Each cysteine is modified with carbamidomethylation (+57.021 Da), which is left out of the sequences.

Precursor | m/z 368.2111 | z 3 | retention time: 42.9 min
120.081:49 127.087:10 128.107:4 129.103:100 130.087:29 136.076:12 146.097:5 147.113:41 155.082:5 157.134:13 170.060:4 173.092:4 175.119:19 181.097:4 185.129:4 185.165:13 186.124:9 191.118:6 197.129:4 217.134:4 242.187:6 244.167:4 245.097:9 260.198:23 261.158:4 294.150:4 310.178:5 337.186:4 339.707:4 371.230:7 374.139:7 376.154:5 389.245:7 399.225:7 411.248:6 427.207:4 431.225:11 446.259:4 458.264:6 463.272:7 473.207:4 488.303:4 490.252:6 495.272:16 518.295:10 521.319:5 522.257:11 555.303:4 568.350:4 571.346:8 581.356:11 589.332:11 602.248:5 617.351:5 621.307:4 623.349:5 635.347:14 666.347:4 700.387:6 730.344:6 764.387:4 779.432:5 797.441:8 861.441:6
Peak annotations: 147.113 is y1 | 260.198 is y2 | 617.351 is y5 | 764.387 is y6 | 861.441 is y7 | 431.225 is y7^2 | 495.272 is y8^2 | 242.187 is b2 | 129.103 is y1-18 | 130.087 is y1-17 | 371.230 is y3-18 | 700.387 is y6-64 | 797.441 is y7-64 | 399.225 is y7-64^2 | 463.272 is y8-64^2 | 779.432 is b7-64 | 374.139 is int. PM(ox)E | 376.154 is int. M(ox)EV | 473.207 is int. PM(ox)EV | 602.248 is int. PM(ox)EVE
Best hit: LKPM(ox)EVELK
Estimated confidence: 99%
Competing matches: n/a
Mods: oxidation on M4
Formula: C49H87N11O15S
Matched intensity: 47%
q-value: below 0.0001
Protein's organism: Bombyx mori

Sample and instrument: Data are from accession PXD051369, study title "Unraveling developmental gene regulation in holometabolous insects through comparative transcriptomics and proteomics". Biological source: Bombyx mori. The sample: material: whole animal; time: pupa, day 3 post-pupation; stage: pupa. The proteins had been digested by trypsin. Precursors were fragmented using HCD; instrument: Orbitrap Exploris 480.